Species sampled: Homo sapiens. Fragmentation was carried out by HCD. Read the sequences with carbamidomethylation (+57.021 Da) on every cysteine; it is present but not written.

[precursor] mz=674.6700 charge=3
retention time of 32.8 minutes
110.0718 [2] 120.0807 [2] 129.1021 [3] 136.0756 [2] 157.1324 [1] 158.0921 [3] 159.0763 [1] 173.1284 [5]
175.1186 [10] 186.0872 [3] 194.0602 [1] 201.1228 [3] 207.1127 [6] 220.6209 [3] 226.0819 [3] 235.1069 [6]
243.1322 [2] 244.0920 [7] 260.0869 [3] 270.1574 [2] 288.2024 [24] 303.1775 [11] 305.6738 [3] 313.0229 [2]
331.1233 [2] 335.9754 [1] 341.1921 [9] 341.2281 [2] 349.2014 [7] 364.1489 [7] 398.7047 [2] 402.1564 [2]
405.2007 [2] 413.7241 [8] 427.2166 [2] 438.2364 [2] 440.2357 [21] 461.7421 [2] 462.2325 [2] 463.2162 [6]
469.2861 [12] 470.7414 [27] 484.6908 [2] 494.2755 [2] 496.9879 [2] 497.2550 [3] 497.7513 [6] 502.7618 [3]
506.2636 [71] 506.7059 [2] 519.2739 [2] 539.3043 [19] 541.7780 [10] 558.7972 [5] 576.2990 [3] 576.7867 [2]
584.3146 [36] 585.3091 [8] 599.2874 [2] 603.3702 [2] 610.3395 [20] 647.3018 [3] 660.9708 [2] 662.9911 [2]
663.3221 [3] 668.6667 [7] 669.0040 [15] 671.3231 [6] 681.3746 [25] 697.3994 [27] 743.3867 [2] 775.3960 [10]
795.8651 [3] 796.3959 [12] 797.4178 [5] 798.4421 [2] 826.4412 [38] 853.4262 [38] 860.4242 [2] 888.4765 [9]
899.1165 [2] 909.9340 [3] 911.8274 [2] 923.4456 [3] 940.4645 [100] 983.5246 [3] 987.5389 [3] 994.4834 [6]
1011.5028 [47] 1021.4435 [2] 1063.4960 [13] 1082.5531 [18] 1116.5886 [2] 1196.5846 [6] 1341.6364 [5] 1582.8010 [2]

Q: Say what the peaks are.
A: 175.1186 [y1 +R], 303.1775 [y2 +Q], 440.2357 [y3 +H], 220.6209 [y3^2], 539.3043 [y4 +V], 270.1574 [y4^2], 610.3395 [y5 +A], 305.6738 [y5^2], 681.3746 [y6 +A], 341.1921 [y6^2], 796.3959 [y7 +D], 398.7047 [y7^2], 853.4262 [y8 +G], 427.2166 [y8^2], 940.4645 [y9 +S], 1196.5846 [y12 +NAA], 663.3221 [y13^2 +E], 341.2281 [b3 +RAL], 469.2861 [b4 +Q], 584.3146 [b5 +D], 697.3994 [b6 +L], 349.2014 [b6^2], 826.4412 [b7 +E], 413.7241 [b7^2], 470.7414 [b8^2 +N], 506.2636 [b9^2 +A], 1082.5531 [b10 +A], 541.7780 [b10^2], 1341.6364 [b13 +SGD], 671.3231 [b13^2], 1582.8010 [b16 +AAV], 860.4242 [b17^2 +H], 158.0921 [y1-17], 923.4456 [b8-17], 461.7421 [b8-18^2], 462.2325 [b8-17^2], 994.4834 [b9-17], 497.2550 [b9-18^2], 497.7513 [b9-17^2], 576.2990 [b11-18^2], 576.7867 [b11-17^2], 798.4421 [a7], 668.6667 [precursor-18^3], 669.0040 [precursor-17^3], 1011.5028 [precursor^2], 159.0763 [AS internal], 186.0872 [NA internal], 243.1322 [LE internal], 244.0920 [QD internal], 260.0869 [SGD internal], 331.1233 [ASGD internal], 110.0718 [imm. H]

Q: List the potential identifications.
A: RALQDLENAASGDAAVHQR, probability 0.90

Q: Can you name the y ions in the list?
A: y1, y2, y3, y4, y5, y6, y7, y8, y9, y12 and y13.

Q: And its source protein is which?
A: Regulation of nuclear pre-mRNA domain-containing protein 1A (RPRD1A, Q96P16), residues 168 to 186.